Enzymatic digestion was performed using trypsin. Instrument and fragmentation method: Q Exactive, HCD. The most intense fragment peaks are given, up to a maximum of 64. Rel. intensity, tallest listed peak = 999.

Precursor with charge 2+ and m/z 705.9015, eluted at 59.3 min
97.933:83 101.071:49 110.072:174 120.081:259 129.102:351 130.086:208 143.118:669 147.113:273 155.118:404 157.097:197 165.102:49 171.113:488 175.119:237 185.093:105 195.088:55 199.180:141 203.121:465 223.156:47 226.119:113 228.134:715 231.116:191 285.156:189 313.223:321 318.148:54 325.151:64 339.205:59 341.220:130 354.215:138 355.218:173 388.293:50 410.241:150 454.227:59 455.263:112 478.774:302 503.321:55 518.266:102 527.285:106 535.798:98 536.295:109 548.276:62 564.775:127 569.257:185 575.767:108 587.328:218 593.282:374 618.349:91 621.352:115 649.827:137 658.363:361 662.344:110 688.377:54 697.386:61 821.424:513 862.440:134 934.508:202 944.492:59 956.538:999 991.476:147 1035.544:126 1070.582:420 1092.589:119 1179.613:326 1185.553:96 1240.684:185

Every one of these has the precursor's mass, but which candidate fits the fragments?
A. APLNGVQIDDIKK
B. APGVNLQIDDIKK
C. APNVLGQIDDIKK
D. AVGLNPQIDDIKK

D; AVGLNPQIDDIKK. How many b and y ions does each candidate match? 4 for A, 5 for B, 4 for C and 13 for D.

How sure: very strong, 99%
Ion assignments: 101.07 = Q immonium; 129.10 = y1-H2O; 130.09 = y1-NH3; 143.12 = a2; 147.11 = y1; 171.11 = b2; 228.13 = b3; 285.16 = int GLN; 313.22 = a4; 339.21 = int PQI; 341.22 = b4; 388.29 = y3; 454.23 = int PQID; 455.26 = b5; 478.77 = y8++; 503.32 = y4; 527.29 = y9-NH3++; 535.80 = y9++; 536.30 = y9++ M+1; 569.26 = int PQIDD; 618.35 = y5; 697.39 = parent-NH3++; 956.54 = y8; 1070.58 = y9; 1240.68 = y11